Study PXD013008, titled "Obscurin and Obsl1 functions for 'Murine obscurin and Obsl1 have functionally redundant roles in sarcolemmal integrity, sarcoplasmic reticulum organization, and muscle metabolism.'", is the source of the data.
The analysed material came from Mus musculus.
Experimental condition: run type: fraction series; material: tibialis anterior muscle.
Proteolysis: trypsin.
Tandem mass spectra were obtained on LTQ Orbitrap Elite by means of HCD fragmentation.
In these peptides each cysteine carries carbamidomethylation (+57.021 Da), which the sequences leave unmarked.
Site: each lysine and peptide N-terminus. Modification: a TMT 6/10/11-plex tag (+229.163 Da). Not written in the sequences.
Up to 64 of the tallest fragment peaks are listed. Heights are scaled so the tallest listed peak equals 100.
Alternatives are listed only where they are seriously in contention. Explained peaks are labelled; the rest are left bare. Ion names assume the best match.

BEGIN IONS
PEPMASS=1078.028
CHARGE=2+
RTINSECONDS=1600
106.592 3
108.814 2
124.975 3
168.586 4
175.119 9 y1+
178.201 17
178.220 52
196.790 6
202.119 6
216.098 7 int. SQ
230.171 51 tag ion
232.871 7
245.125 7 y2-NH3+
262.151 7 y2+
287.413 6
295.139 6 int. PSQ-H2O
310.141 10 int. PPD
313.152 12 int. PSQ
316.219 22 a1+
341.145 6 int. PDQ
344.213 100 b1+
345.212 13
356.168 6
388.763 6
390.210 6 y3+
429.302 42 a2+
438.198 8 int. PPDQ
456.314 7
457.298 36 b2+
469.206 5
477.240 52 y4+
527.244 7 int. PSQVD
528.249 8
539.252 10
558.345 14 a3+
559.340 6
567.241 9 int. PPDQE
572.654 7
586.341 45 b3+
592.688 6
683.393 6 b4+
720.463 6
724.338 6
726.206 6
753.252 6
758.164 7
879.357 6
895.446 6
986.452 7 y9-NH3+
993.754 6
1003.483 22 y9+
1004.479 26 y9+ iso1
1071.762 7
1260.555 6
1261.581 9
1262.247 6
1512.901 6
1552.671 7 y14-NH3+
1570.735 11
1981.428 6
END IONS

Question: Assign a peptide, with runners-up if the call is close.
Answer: NIEPPDQEPSQVDSQSR (very high)